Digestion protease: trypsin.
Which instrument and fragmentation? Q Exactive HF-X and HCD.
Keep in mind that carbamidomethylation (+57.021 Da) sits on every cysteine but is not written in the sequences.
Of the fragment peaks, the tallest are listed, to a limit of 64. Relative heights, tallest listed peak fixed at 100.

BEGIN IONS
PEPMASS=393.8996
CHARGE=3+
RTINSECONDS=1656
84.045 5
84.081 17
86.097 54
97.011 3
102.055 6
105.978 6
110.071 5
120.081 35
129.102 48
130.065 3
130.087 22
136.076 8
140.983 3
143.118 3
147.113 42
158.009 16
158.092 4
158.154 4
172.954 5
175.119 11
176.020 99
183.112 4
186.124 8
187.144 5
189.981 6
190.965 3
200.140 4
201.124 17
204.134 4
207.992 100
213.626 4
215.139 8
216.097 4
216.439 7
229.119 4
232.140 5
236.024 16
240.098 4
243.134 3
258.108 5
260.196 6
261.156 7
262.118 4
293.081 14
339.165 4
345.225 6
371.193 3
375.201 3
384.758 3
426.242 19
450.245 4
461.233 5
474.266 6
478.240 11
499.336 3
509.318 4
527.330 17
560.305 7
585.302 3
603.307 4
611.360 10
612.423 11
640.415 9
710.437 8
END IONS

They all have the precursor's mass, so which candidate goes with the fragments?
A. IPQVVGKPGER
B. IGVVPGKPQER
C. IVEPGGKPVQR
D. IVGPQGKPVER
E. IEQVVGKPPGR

E; IEQVVGKPPGR. b and y ions matched to peaks: 1 for A, 1 for B, 1 for C, 1 for D and 8 for E.

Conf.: near certain, 99%
Ions assigned:
mz,ion
175.12,y1+
232.14,y2+
426.24,y4+
213.63,y4++
611.36,y6+
710.44,y7+
243.13,b2+
371.19,b3+
158.09,y1-NH3+
215.14,a2+
84.05,immonium E-H2O
84.08,immonium K-NH3
86.10,immonium L/I
102.06,immonium E